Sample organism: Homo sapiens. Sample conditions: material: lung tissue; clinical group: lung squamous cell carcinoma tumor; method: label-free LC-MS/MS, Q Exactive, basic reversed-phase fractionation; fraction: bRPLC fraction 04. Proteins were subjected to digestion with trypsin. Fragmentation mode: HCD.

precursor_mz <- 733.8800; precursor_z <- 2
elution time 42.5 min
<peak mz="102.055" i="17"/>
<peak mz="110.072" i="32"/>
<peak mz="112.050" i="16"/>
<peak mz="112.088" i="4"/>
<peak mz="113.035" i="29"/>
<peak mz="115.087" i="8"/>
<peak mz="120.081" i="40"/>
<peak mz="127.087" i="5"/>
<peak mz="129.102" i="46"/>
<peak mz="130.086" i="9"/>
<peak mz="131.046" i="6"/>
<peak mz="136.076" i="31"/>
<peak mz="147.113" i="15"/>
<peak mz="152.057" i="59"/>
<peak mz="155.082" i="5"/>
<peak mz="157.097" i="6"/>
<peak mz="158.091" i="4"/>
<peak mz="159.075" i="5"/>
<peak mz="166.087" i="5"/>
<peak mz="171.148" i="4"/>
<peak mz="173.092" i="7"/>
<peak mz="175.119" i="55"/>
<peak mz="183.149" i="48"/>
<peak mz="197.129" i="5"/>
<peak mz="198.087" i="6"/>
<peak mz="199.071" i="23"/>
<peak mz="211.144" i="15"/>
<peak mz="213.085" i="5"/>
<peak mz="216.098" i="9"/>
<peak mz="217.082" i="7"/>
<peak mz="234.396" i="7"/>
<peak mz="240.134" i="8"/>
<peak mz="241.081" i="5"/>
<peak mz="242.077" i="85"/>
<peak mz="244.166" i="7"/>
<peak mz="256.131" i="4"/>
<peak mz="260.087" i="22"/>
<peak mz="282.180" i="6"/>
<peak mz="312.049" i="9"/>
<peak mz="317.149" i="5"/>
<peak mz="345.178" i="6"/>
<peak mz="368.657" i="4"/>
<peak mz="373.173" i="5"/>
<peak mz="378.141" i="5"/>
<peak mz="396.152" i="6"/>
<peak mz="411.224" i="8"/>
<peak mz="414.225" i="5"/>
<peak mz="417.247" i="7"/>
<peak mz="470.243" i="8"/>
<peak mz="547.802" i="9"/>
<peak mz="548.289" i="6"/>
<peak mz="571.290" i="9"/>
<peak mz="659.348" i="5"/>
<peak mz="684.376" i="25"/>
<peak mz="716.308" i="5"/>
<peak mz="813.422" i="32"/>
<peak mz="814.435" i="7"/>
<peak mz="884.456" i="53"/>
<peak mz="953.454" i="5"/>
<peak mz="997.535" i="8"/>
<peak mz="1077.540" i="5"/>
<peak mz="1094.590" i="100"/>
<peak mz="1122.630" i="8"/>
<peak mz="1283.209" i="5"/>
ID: (+43.01)-SELPIAELTGHTR (90%)
Mods: carbamylation on the N-terminus
Molecular formula: C62H103N19O22
Monoisotopic mass: 1465.7525 Da
Precursor mass error: -4.8 ppm
Protein match: WD repeat-containing protein 26 (WDR26, Q9H7D7)
Residues: 602-614
Organism: Homo sapiens
Precursor neutral mass: 1465.745 Da
Stretches of unproven order: P4-I5, G10-T12
Peak assignments: 102.055 = imm E; 110.072 = imm H; 112.088 = imm R-NH3; 131.046 = b1; 158.091 = y1-NH3; 159.075 = int(TG); 175.119 = y1; 183.149 = int(LP-CO); 211.144 = int(LP); 242.077 = b2-H2O; 260.087 = b2; 282.180 = int(PIA); 345.178 = a3; 373.173 = b3; 411.224 = int(PIAE); 470.243 = y4; 547.802 = y10^2; 571.290 = y5; 684.376 = y6; 813.422 = y7; 884.456 = y8; 997.535 = b9; 1094.590 = y10